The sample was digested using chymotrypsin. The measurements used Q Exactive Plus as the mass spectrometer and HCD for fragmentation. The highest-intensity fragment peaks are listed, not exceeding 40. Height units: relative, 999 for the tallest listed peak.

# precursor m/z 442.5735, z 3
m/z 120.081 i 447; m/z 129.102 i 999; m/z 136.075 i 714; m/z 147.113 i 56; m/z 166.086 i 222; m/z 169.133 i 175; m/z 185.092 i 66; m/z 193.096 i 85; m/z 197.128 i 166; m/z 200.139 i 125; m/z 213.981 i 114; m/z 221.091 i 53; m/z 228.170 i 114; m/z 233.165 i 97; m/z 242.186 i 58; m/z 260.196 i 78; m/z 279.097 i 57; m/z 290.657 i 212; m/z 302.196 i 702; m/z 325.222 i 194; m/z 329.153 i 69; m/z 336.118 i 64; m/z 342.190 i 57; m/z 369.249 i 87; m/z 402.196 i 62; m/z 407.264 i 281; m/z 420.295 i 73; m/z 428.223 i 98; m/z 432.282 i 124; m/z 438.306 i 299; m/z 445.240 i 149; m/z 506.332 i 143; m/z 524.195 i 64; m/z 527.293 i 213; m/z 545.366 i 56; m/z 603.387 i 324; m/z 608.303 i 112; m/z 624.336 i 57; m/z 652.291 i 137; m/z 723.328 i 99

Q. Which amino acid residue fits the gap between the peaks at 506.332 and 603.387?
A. Delta = 97.055; match: proline (P) (residue mass 97.053).

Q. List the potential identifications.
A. AKSTGYDPVKLF (99%)

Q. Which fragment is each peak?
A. 120.081 imm(F), 136.075 imm(Y), 166.086 y1+, 169.133 internal PV-CO, 193.096 internal GY-CO, 197.128 internal PV, 200.139 b2+, 221.091 internal GY, 228.170 internal VK, 242.186 internal KL, 279.097 internal YD, 302.196 y5++, 325.222 internal PVK, 336.118 internal GYD, 407.264 y3+, 438.306 internal PVKL, 445.240 b5+, 506.332 y4+, 603.387 y5+, 608.303 b6+, 723.328 b7+

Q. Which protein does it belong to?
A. SUMO-activating enzyme subunit 2 (UBA2, Q9UBT2), residues 244 to 255.

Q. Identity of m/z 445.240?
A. m/z 445.240 is labelled b5+, which refers to the first 5 residues (AKSTG), charge 1+.

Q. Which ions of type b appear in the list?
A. b2, b5, b6 and b7.

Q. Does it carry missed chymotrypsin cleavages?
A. Cleavage was missed after Y6 and L11, for a total of 2.